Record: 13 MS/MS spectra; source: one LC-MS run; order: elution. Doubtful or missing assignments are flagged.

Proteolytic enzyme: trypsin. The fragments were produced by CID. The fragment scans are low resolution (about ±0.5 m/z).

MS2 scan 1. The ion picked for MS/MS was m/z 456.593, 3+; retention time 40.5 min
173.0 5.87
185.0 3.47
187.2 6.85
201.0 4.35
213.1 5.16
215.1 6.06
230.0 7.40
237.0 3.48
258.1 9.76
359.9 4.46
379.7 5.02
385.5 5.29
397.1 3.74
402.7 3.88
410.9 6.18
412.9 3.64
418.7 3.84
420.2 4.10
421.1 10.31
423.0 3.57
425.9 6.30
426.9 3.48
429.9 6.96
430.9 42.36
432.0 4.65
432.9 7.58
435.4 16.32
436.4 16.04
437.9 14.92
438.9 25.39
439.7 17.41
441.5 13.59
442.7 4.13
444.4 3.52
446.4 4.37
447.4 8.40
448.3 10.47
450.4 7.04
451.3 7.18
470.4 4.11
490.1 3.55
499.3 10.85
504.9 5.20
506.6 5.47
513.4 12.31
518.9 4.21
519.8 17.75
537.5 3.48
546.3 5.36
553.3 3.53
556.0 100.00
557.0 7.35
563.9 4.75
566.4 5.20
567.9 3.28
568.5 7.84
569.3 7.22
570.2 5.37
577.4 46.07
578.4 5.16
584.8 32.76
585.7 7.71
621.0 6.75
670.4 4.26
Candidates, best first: none found

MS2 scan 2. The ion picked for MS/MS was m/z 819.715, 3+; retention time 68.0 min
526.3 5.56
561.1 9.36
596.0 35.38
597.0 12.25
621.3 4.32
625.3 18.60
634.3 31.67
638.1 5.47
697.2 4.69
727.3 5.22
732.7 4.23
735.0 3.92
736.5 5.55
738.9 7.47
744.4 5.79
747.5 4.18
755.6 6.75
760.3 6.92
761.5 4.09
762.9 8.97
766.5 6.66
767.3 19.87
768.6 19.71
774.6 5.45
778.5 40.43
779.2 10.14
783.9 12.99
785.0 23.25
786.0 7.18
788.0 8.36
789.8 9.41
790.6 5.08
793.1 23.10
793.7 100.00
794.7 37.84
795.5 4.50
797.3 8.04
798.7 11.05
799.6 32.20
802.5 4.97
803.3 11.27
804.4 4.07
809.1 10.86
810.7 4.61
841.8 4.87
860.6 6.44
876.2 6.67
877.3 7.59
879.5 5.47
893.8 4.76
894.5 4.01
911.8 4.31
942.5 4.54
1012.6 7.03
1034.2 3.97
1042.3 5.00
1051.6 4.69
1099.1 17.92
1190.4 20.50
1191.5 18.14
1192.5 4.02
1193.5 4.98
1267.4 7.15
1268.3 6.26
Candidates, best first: {"(cam)-SQHVQVEEGSEPDAFWEALGGK": 0.20, "SQH(cam)VQVEEGSEPDAFWEALGGK": 0.15}
The peaks do not settle the modification site.
Assigned peaks (best match):
y7 760.3
y11 1190.4
y11++ 596.0
y15++ 797.3
b6 736.5
b9 1051.6
b11++ 634.3
b16++ 942.5
b19++ 1099.1
y15-H2O++ 788.0
b11-H2O++ 625.3
y7 isotope 761.5
y11 isotope 1191.5

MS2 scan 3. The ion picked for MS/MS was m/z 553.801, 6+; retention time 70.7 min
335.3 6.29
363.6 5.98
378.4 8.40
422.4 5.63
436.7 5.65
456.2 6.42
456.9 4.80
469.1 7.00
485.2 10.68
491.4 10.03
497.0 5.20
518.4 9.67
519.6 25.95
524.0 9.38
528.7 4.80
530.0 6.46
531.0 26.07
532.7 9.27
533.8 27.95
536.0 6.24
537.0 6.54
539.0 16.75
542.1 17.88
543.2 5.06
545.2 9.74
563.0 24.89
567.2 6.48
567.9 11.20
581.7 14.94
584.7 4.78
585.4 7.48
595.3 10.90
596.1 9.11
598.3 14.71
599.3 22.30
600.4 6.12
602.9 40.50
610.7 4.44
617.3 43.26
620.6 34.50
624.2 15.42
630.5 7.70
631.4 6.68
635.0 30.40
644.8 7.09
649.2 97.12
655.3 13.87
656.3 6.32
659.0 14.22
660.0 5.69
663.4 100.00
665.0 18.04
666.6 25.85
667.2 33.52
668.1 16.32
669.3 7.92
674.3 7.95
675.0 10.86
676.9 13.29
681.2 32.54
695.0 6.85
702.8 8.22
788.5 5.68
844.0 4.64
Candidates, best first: {"KVADALANAAGHLDDLPGALSALSDLHAH(cam)KLR": 0.15, "KVADALANAAGH(cam)LDDLPGALSALSDLHAHKLR": 0.05, "KVADALANAAGHLDDLPGALSALSDLH(cam)AHKLR": 0.05}
The peaks do not settle the modification site.
Assigned peaks (best match):
y5 681.2
y8++ 524.0
b5 485.2
b6 598.3
b13++ 617.3
b16++ 788.5
y5-H2O 663.4

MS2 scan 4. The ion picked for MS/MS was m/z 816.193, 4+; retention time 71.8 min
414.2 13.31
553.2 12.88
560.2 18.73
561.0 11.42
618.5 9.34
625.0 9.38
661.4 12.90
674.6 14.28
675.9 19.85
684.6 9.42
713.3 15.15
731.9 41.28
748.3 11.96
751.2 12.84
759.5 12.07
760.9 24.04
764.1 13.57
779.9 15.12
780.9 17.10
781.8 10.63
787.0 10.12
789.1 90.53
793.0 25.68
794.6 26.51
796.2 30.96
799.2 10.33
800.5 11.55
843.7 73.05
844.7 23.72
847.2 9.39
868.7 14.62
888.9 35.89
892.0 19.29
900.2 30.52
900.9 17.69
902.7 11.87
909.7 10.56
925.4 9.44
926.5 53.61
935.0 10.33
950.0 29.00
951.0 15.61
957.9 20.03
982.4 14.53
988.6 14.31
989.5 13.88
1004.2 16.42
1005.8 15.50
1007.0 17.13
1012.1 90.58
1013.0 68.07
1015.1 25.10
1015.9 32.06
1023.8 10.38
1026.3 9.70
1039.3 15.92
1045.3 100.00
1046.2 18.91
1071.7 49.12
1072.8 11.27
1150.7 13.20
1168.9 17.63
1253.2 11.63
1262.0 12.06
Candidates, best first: {"KVADALANAAGHLDDLPGALSALSDLHAHKLR at M+1": 0.85}
Chemical formula: C142H234N44O44
Order taken from the database: A3-D4, A7-A10, G11-H12, P17-A19, L20-A28, H29-R32
Assigned peaks:
y4 553.2
y16++ 843.7
y17++ 900.2
y19++ 1015.1
y20++ 1071.7
y22++ 1168.9
y26+++ 888.9
y27+++ 926.5
y30+++ 1012.1
y31+++ 1045.3
b4 414.2
b10 925.4
b12++ 560.2
b15++ 731.9
b19++ 900.9
b14++ or y12++ 674.6
y18++ or b20++ 957.9

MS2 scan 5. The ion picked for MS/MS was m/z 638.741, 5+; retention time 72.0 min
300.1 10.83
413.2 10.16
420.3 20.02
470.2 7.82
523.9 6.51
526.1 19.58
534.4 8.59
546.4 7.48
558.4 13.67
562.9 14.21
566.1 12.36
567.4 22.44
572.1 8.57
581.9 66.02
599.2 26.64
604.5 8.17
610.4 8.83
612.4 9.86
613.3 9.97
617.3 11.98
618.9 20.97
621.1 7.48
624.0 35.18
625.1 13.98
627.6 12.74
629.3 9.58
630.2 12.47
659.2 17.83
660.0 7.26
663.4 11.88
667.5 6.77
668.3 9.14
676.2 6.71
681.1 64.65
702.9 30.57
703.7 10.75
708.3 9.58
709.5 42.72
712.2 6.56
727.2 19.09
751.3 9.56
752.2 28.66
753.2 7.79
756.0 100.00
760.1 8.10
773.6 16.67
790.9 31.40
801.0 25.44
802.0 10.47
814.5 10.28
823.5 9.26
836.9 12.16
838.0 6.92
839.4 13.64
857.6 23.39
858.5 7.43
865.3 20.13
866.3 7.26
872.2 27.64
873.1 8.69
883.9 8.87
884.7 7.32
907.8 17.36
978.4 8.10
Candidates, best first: {"VADALANAAGHLDDLPGALSALSDLHAH(cam)KLR": 0.25, "VADALANAAGHLDDLPGALSALSDLHAHK(cam)LR": 0.05}
The peaks do not settle the modification site.
Assigned peaks (best match):
y4 610.4
y5 681.1
y8++ 523.9
y10++ 624.0
y12++ 702.9
y15++ 823.5
y16++ 872.2
y16+++ 581.9
b5 470.2
b18++ 836.9
y5-H2O 663.4
b8-H2O 708.3

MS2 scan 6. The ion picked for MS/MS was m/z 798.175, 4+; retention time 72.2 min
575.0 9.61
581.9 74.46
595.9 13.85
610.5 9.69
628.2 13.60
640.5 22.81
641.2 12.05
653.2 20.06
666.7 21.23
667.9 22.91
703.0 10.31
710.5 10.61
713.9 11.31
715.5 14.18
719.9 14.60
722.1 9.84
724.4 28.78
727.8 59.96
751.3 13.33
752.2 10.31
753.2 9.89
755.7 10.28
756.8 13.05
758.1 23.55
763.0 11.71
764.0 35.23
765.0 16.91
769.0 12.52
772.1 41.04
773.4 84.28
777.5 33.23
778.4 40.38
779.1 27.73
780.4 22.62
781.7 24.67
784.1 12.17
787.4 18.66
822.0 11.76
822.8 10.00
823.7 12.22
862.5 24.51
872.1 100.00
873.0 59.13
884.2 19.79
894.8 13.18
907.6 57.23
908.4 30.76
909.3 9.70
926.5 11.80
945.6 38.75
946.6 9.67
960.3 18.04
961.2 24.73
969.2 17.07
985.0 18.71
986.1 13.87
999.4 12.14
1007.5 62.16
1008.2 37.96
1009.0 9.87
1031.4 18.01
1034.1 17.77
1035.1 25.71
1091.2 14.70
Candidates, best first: {"VADALANAAGHLDDLPGALSALSDLHAH(cam)KLR": 0.15, "VADALANAAGHLDDLPGALSALSDLH(cam)AHKLR": 0.15}
The peaks do not settle the modification site.
Assigned peaks (best match):
y15++ 823.7
y16++ 872.1
y16+++ 581.9
y26+++ 907.6
y27+++ 945.6
y29+++ 1007.5
b15++ 724.4
b16++ 773.4
y4 or b13++ 610.5

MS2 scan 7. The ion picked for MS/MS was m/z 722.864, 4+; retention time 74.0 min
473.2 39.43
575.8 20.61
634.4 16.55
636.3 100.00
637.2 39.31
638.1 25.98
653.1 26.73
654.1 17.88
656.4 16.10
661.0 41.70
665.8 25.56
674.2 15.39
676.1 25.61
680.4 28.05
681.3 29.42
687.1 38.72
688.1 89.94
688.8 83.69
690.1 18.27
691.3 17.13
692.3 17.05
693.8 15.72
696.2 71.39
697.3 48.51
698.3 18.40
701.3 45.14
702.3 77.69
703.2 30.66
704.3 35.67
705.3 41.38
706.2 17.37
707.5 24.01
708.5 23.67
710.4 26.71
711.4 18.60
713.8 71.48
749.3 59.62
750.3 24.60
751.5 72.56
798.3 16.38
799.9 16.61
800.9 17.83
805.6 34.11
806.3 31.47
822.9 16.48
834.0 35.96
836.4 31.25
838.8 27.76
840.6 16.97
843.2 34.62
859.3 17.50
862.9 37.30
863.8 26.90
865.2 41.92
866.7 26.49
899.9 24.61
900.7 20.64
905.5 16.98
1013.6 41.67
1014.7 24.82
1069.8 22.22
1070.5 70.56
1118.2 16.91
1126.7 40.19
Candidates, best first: {"FFYSDQNVDSRDPVQLNLLYVQAR at M+1": 0.25, "FFYSDQNVDSR(cit)DPVQLNLLYVQAR": 0.05}
The 1 Da shift has two readings: isotope or deamidation.
Assigned peaks (best match):
y4 473.2
y5 636.3
y6 749.3
y12++ 707.5
y14++ 843.2
y22+++ 865.2
b11++ 680.4
b15++ 899.9
b17++ 1013.6
b18++ 1069.8
b19++ 1126.7
y5 isotope 637.2
y6 isotope 750.3

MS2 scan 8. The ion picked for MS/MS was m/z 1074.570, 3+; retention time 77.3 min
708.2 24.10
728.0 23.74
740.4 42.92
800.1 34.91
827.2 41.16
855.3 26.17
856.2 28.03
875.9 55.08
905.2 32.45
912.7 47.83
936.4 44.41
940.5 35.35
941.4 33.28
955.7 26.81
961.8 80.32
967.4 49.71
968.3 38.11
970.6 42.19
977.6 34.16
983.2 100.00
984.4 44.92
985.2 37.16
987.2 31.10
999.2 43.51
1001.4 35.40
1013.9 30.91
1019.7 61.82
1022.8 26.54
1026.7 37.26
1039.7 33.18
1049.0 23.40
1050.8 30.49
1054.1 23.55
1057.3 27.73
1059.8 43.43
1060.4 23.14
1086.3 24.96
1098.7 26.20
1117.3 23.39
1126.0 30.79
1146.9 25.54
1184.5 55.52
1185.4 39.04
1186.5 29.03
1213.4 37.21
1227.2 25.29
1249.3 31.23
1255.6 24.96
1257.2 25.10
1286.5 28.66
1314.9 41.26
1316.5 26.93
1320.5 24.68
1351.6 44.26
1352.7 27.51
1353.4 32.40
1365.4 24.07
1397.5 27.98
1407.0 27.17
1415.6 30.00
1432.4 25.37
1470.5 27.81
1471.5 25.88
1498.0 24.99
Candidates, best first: {"KNIILEEGKEILVGDVGQTVDDPYTTFVK at M+1": 0.60}
Assigned peaks:
y7 855.3
y8 970.6
y10 1184.5
y13 1470.5
y18++ 977.6
y20++ 1098.7
y23++ 1255.6
y24++ 1320.5
b16++ 875.9
b21++ 1126.0
b21-H2O++ 1117.3
y10 isotope 1185.4
y13 isotope 1471.5

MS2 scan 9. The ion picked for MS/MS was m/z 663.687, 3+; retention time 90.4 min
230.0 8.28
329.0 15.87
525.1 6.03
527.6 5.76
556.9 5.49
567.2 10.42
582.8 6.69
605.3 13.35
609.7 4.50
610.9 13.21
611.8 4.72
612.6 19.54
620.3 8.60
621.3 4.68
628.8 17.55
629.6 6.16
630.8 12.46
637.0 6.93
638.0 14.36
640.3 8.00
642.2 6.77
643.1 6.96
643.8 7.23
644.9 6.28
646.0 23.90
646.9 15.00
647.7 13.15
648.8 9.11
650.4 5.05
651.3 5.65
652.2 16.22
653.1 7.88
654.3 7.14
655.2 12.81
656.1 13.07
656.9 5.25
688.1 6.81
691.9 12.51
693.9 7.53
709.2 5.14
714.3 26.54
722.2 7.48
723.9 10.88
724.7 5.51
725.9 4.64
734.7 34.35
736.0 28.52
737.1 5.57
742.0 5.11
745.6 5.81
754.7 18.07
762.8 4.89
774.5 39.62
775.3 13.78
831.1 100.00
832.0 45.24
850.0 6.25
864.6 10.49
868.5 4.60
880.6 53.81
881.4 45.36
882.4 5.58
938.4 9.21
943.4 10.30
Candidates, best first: {"NDVLTLLSSINKD(cam)WWK": 0.40, "NDVLTLLSSINK(cam)DWWK": 0.30}
The peaks do not settle the modification site.
Assigned peaks (best match):
y8++ 567.2
y9++ 610.9
y11++ 723.9
y12++ 774.5
y13++ 831.1
y14++ 880.6
y15++ 938.4
b2 230.0
b9 943.4
b13++ 736.0
b3 or b6++ 329.0

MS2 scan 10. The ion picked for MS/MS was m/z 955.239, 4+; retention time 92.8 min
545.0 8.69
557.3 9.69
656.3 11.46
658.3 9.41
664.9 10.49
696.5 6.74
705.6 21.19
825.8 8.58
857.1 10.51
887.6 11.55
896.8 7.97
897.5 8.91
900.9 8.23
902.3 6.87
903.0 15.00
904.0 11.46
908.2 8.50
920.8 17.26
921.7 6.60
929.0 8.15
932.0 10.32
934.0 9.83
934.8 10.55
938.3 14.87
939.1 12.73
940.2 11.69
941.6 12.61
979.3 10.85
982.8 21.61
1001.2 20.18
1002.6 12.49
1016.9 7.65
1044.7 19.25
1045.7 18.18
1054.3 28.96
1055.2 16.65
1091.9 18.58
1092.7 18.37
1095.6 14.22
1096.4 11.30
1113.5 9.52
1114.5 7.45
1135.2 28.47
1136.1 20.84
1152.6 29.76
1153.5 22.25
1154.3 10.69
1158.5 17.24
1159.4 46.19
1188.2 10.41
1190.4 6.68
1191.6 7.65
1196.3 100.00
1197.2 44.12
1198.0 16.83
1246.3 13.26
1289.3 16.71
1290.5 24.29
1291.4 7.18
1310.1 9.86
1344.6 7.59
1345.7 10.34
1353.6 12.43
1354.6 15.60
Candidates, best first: {"(cam)-SSIAELNNNIQSVSDTSSVTFQYLTLLKDMWKK": 0.20, "SSIAE(cam)LNNNIQSVSDTSSVTFQYLTLLKDMWKK": 0.05}
The peaks do not settle the modification site.
Assigned peaks (best match):
y14++ 908.2
y16++ 1001.2
y17++ 1044.7
y19++ 1152.6
y20++ 1196.3
y22++ 1289.3
y29+++ 1135.2
b6 658.3
b10 1113.5
b19++ 1002.6
b10-H2O or y18++ 1095.6
b10 isotope 1114.5

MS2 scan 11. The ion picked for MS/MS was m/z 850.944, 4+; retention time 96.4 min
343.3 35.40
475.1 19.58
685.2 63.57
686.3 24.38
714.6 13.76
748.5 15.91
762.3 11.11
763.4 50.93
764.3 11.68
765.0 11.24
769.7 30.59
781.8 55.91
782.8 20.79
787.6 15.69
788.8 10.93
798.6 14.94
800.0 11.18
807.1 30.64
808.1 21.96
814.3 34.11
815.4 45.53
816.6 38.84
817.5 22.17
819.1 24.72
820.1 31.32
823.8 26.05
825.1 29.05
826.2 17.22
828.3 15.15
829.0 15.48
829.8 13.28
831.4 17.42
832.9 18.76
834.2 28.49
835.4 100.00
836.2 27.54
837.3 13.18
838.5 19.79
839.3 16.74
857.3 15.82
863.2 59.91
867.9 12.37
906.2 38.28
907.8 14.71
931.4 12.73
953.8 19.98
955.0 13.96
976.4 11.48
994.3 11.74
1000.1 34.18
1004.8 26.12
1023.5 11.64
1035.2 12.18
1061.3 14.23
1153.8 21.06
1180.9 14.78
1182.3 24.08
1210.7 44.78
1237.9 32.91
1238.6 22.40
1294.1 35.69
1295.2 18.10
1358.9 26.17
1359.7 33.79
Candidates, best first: no confident match

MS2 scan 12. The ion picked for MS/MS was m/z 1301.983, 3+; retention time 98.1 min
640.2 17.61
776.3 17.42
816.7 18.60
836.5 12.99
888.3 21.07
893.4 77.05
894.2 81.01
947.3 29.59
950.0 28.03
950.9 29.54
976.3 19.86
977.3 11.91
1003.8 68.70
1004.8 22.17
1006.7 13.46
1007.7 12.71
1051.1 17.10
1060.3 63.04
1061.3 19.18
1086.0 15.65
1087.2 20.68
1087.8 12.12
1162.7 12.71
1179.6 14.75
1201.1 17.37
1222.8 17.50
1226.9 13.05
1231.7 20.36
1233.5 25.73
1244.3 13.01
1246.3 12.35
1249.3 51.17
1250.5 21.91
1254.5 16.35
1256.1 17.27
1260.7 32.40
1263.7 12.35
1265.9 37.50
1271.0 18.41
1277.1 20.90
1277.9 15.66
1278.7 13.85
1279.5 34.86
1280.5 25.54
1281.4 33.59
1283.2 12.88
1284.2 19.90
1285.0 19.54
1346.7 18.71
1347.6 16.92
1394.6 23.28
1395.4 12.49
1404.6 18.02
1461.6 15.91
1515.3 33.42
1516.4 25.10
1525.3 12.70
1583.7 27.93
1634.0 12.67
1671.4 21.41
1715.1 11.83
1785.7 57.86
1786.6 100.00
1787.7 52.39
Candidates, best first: {"(cam)-HLEEPLSLQELDTSSGVLLPFFDPDTNIVYLC(cam)GK": 0.30, "H(cam)LEEPLSLQELDTSSGVLLPFFDPDTNIVYLC(cam)GK": 0.05}
The peaks do not settle the modification site.
Assigned peaks (best match):
y5 640.2
y11 1279.5
y12 1394.6
y15 1785.7
y15++ 893.4
y16++ 950.0
y17++ 1006.7
b6 776.3
b8 976.3
b10 1233.5
b11 1346.7
b12 1461.6
b17++ 947.3
b18++ 1003.8
b19++ 1060.3
b22++ 1256.1
b28++ 1583.7
y21-H2O++ 1162.7
b19-H2O++ 1051.1
b8 isotope 977.3
y11 isotope 1280.5
b11 isotope 1347.6
y12 isotope 1395.4

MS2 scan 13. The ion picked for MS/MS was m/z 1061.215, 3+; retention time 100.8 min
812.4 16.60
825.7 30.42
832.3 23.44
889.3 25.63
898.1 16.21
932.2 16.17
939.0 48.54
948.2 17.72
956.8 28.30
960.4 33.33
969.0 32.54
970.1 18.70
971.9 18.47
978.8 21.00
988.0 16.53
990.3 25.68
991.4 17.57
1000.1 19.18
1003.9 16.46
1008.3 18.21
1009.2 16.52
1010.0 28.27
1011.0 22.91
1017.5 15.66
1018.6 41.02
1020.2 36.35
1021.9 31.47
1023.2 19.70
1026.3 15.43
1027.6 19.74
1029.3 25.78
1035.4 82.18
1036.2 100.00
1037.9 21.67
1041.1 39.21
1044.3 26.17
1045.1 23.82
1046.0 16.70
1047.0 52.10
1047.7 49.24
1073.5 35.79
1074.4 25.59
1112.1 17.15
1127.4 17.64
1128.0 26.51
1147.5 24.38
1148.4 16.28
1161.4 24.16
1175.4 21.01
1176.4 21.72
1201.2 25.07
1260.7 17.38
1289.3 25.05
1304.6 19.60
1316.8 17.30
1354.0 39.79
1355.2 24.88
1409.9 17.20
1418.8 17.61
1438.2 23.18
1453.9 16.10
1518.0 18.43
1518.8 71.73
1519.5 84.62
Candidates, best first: {"(cam)-IQLLEEELDRAQEQLATALQNLEEAEK": 0.10, "IQLLE(cam)EELDRAQEQLATALQNLEEAEK": 0.05, "IQLLEE(cam)ELDRAQEQLATALQNLEEAEK": 0.05, "IQLLEEE(cam)LDRAQEQLATALQNLEEAEK": 0.05}
The peaks do not settle the modification site.
Assigned peaks (best match):
y7 832.3
y8 960.4
y9 1073.5
y12 1316.8
y18++ 1021.9
b16++ 969.0
b22++ 1289.3
b23++ 1354.0
b25++ 1453.9
y9 isotope 1074.4